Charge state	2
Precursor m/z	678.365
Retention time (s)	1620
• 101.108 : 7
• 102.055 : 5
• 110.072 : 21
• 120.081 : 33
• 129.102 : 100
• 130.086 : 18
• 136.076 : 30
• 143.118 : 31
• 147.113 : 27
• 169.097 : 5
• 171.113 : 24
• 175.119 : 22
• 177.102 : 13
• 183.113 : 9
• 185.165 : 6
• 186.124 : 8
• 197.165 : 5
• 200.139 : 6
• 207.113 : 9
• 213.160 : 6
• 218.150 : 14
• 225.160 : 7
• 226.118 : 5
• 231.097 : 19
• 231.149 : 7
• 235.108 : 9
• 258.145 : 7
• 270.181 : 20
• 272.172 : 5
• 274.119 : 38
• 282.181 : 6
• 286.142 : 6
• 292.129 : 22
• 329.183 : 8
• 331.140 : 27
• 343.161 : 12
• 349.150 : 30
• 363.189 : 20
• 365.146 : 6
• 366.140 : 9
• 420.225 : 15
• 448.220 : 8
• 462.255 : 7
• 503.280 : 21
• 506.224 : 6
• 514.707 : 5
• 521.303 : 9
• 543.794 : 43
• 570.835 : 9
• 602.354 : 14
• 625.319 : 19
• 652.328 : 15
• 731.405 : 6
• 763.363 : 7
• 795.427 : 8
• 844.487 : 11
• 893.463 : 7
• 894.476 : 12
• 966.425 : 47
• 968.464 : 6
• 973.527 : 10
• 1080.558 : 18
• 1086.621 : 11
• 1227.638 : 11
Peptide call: KFLD(cam)GIYVSEK [50%] / K(cam)FLDGIYVSEK [20%]
The peaks do not settle the modification site.
Fragment matches (top candidate): 101.108 (a1) | 102.055 (imm. E) | 120.081 (imm. F) | 129.102 (y1-H2O) | 130.086 (y1-NH3) | 136.076 (imm. Y) | 147.113 (y1) | 258.145 (y2-H2O) | 343.161 (int. LD(cam)G) | 363.189 (y3) | 462.255 (y4) | 506.224 (int. D(cam)GIY) | 625.319 (y5) | 731.405 (b6) | 795.427 (y7) | 894.476 (b7) | 1080.558 (b9) | 1227.638 (y10)

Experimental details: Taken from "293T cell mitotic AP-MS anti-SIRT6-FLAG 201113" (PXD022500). The sample was sourced from Homo sapiens. Recorded for this sample: strain: HEK293T; material: cells; treatment: paclitaxel (mitotic arrest); time: mitosis; medium: DMEM with 10% fetal bovine serum; extract: anti-FLAG immunoprecipitation, in-gel digest. The protease used was trypsin. The peptide ions were fragmented by HCD; the mass spectrometer was Q Exactive HF.